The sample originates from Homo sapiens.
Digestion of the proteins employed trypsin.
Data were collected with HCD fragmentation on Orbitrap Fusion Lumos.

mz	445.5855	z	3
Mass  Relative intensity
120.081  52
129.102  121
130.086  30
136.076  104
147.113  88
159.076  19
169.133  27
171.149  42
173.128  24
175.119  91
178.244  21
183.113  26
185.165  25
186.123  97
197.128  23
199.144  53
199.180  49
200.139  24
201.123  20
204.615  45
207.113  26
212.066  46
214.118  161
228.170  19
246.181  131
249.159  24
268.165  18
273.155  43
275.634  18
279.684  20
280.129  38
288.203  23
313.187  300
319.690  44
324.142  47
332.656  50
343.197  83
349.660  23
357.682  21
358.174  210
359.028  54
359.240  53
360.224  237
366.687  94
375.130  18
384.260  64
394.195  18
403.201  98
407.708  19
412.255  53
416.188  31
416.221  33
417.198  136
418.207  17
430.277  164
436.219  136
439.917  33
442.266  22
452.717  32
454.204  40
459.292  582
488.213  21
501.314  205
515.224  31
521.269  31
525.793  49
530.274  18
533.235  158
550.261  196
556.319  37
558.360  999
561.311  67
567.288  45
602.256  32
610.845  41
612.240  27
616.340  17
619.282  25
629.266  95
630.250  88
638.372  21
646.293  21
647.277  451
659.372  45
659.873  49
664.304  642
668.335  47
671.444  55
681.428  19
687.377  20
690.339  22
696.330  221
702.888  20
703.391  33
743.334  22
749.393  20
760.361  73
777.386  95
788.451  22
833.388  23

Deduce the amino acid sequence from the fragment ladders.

The precursor's neutral mass is 1333.735 Da, given m/z 445.5855 and charge 3+.

The y ladder begins at 19.018 (water plus a proton) and is read from the C-terminus:
y1 147.113: +128.095 = K
y2 246.181: +99.068 = V
y3 360.224: +114.043 = N
y4 459.292: +99.068 = V
y5 558.360: +99.068 = V
y6 671.444: +113.084 = L/I
Subtracting the last y ion from MH+: 663.30 = residues left unassigned

In the b series, reading runs from the N-terminus and begins at a proton (1.007):
b2 186.123: +185.116 = a gap (could be G + K, in either order)
b3 273.155: +87.032 = S
b4 436.219: +163.064 = Y
b5 550.261: +114.042 = N
b6 664.304: +114.043 = N
b7 777.386: +113.082 = L/I

Together the steps give <gap 185.116>SYNNLVVNVK, with each open stretch written as its mass. L is written for L/I.

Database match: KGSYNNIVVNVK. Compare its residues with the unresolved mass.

185.116: KG, 185.116 by calculation
The peptide's calculated mass is 1333.735 Da.

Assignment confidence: secure
Fragment ions: 147.113 (y1), 246.181 (y2), 360.224 (y3), 459.292 (y4), 558.360 (y5), 279.684 (y5(2+)), 671.444 (y6), 186.123 (b2), 273.155 (b3), 436.219 (b4), 550.261 (b5), 275.634 (b5(2+)), 664.304 (b6), 332.656 (b6(2+)), 777.386 (b7), 129.102 (y1-H2O), 130.086 (y1-NH3), 228.170 (y2-H2O), 343.197 (y3-NH3), 442.266 (y4-NH3), 418.207 (b4-H2O), 533.235 (b5-NH3), 646.293 (b6-H2O), 647.277 (b6-NH3), 324.142 (b6-NH3(2+)), 760.361 (b7-NH3), 749.393 (a7), 171.149 (internal VV-CO), 199.144 (internal VV), 214.118 (internal VN), 313.187 (internal VVN), 412.255 (internal VVNV), 136.076 (imm(Y))